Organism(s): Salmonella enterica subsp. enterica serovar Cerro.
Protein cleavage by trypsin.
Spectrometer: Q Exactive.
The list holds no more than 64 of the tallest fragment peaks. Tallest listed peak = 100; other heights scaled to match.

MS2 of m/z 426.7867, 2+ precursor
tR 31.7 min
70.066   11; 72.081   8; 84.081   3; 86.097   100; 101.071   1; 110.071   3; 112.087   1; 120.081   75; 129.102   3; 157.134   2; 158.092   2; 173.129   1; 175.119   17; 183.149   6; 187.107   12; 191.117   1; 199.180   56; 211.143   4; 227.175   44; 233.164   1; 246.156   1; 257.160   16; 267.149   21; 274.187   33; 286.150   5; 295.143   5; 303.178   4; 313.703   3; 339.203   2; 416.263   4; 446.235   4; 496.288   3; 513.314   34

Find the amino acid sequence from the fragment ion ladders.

For precursor m/z 426.7867 and charge 2+: neutral mass 851.559 Da.

y ladder (C-terminus first), start = water + proton (19.018):
y1 175.119: +156.101 = R
y2 303.178: +128.059 = Q
y3 416.263: +113.085 = L/I
y4 513.314: +97.051 = P
Spacing between the final y ion and MH+: 339.25 = residues left unassigned

That gives [gap 339.25]PLQR; these steps do not settle the rest. L = Leu or Ile.

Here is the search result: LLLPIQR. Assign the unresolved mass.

LLL accounts for the 339.25 gap (calc. 339.252).
Its calculated mass is 851.559 Da, and the precursor gives 851.559.

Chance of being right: 0.98
Annotation: 86.097: imm L/I; 199.180: a2; 227.175: b2; 513.314: y4; 175.119: y1; 257.160: y4 2+; 70.066: imm P; 183.149: internal LP-CO; 286.150: y2-NH3; 416.263: y3; 303.178: y2; 211.143: internal LP; 313.703: y5 2+; 496.288: y4-NH3; 158.092: y1-NH3; 339.203: internal PIQ; 112.087: imm R-NH3; 101.071: imm Q